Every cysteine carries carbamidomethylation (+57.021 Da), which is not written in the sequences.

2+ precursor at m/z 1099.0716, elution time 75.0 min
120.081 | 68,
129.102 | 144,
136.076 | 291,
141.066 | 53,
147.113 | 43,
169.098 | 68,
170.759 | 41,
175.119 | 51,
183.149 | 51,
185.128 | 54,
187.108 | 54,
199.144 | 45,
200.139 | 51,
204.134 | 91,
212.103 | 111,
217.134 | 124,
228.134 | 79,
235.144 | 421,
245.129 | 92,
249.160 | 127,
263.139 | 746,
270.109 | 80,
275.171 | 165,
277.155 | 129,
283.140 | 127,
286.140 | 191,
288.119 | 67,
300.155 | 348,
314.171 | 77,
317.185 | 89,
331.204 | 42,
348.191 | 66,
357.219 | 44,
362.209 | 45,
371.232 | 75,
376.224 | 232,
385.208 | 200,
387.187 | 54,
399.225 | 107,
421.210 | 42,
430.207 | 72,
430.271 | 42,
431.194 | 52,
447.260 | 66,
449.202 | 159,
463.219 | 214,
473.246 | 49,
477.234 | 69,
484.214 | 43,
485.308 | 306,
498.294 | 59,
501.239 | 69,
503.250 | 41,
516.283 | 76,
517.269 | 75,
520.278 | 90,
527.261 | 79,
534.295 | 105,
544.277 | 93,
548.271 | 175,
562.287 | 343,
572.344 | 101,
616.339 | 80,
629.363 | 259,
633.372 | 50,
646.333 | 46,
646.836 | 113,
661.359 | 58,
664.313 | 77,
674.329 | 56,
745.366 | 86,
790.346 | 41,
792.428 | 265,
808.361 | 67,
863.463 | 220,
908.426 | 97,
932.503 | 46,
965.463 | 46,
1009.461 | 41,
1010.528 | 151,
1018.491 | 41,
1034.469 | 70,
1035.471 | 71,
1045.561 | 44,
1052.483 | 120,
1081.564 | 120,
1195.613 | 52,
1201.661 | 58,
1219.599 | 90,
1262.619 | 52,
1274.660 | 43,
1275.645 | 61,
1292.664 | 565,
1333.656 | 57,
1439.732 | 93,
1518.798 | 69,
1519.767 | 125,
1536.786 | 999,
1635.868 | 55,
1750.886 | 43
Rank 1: VYIADVPFPNAFAYGSPIAGK
Confidence: 0.99
Other possibilities: nothing close
Modifications: none
Formula: C106H153N23O28
Calculated mass: 2196.1255 Da
Precursor error: +1.4 ppm
Share of listed intensity explained: 70%
Cleavages seen: 18 of 20
Precursor neutral mass: 2196.129 Da
Stretches of unproven order: V1-Y2, P17-I18
Fragment annotation: imm(F) at 120.081, y1-H2O at 129.102, imm(Y) at 136.076, y1 at 147.113, int IA at 185.128, y2-NH3 at 187.108, y2 at 204.134, int PN at 212.103, a2 at 235.144, b2-H2O at 245.129, int YI-CO at 249.160, b2 at 263.139, y3 at 275.171, int YI at 277.155, int PNA at 283.140, int ADV at 286.140, int IAD at 300.155, int YIA at 348.191, y4-NH3 at 371.232, b3 at 376.224, int IADV at 399.225, int FPNA at 430.207, b4 at 447.260, int YIAD at 463.219, y5 at 485.308, int PFPNA at 527.261, a5 at 534.295, b5-H2O at 544.277, b5 at 562.287, y6 at 572.344, y7 at 629.363, y13²⁺ at 646.836, b6 at 661.359, int PNAFAY at 664.313, int PFPNAF at 674.329, y8 at 792.428, y9 at 863.463, y10 at 1010.528, y11 at 1081.564, y12 at 1195.613, y13-H2O at 1274.660, y13-NH3 at 1275.645, y13 at 1292.664, y14 at 1439.732, y15-NH3 at 1519.767, y15 at 1536.786, y16 at 1635.868, y17 at 1750.886

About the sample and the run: The proteins had been digested by trypsin. The mass spectrometer used was Orbitrap Exploris 480, with HCD as the fragmentation method.